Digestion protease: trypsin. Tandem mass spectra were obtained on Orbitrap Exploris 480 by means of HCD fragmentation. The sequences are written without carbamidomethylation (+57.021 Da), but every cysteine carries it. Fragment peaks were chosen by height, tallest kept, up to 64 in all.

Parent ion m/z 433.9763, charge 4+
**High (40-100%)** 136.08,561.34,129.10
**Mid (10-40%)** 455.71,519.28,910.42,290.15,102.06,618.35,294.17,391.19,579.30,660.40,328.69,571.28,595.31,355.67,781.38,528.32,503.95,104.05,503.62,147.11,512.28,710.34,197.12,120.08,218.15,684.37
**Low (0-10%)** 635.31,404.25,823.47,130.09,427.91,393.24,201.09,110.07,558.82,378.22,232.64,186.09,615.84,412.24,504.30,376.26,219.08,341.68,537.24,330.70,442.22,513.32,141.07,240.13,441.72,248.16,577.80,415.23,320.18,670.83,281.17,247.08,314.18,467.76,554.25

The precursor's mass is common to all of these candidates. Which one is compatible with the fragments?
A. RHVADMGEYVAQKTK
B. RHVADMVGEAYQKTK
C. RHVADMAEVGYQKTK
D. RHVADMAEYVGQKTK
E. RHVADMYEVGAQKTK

Answer: D (RHVADMAEYVGQKTK).

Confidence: very high
Labelled peaks:
m/z 102.06: Imm-E
m/z 104.05: Imm-M
m/z 110.07: Imm-H
m/z 129.10: y1-H2O
m/z 130.09: y1-NH3
m/z 136.08: Imm-Y
m/z 147.11: y1
m/z 186.09: internal GQ
m/z 197.12: b3^2
m/z 201.09: internal AE
m/z 219.08: internal DM-CO
m/z 232.64: b4^2
m/z 247.08: internal DM
m/z 248.16: y2
m/z 281.17: y5^2
m/z 290.15: b5^2
m/z 294.17: b2
m/z 314.18: internal GQK
m/z 330.70: y6^2
m/z 355.67: b6^2
m/z 376.26: y3
m/z 391.19: b7^2
m/z 393.24: b3
m/z 412.24: y7^2
m/z 415.23: internal GQKT
m/z 455.71: b8^2
m/z 467.76: y8-H2O^2
m/z 512.28: y9^2
m/z 537.24: b9^2
m/z 561.34: y5
m/z 577.80: y10^2
m/z 579.30: b5
m/z 635.31: y11^2
m/z 660.40: y6
m/z 670.83: y12^2
m/z 710.34: b6
m/z 781.38: b7
m/z 823.47: y7
m/z 910.42: b8